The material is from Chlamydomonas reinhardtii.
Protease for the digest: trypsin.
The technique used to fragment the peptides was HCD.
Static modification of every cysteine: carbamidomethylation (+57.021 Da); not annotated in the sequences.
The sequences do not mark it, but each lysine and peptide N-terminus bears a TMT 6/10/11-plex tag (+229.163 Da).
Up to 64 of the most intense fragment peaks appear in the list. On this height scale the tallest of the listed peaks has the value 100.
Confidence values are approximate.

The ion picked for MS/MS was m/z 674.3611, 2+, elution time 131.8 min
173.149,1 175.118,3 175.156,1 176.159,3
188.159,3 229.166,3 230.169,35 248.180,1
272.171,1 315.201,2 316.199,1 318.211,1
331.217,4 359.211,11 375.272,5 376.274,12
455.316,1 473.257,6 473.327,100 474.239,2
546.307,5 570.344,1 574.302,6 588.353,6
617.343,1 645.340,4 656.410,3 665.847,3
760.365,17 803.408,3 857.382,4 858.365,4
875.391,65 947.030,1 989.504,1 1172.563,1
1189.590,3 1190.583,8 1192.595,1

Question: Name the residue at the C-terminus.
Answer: Lysine, symbol K.

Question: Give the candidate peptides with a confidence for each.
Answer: ENTADDPK (prob. 0.99)

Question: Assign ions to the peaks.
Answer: 230.17 cleaved tag | 331.22 a1 | 359.21 b1 | 376.27 y1 | 455.32 y2-H2O | 473.26 b2 | 473.33 y2 | 546.31 a3 | 570.34 y3-H2O | 574.30 b3 | 588.35 y3 | 617.34 a4 | 645.34 b4 | 665.85 precursor-NH3(2+) | 760.37 b5 | 857.38 b6-H2O | 858.37 b6-NH3 | 875.39 b6 | 989.50 y7

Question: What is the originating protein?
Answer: UDP-glucuronate decarboxylase (CHLRE_03g169400v5, A8IEW6), residues 282 to 289.

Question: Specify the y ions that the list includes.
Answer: y1, y2, y3 and y7.

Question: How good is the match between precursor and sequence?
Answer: The calculated m/z is 674.3615, so the error is -0.5 ppm.